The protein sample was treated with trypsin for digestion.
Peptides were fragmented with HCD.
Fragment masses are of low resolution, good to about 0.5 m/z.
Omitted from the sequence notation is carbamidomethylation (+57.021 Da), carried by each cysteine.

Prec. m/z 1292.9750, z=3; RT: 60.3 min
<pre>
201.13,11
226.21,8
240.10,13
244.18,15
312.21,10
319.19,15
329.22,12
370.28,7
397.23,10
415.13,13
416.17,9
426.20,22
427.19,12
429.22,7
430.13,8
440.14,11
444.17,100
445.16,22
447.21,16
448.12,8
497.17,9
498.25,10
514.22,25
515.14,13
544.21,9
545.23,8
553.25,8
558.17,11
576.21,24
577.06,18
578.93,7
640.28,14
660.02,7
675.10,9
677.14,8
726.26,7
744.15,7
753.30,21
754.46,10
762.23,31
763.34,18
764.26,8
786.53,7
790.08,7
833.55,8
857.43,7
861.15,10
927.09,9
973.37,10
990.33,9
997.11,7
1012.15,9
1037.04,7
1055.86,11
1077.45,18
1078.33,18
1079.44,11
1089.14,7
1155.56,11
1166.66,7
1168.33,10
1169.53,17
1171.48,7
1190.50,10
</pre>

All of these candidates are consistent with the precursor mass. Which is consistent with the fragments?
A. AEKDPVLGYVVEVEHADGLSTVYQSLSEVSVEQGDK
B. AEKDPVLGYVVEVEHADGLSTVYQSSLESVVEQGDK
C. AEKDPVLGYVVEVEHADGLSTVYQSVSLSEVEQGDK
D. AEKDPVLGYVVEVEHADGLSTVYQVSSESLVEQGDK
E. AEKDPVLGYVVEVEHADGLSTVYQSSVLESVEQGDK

A.

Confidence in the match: near certain, 99%
Marked peaks:
  444.17 b4+
  762.23 y7+
  576.21 y5+
  445.16 b4+ isotope
  426.20 b4-H2O+
  753.30 b7+
  1077.45 y10+
  763.34 y7+ isotope
  447.21 y4+
  319.19 y3+
  640.28 b6+
  329.22 b3+
  1155.56 b22++
  201.13 b2+
  558.17 y5-H2O+
  1190.50 y11+
  754.46 b7+ isotope
  973.37 b9+ or y9-NH3+
  990.33 y9+
  833.55 b15++
  430.13 y4-NH3+
  1171.48 b11+
  429.22 y4-H2O+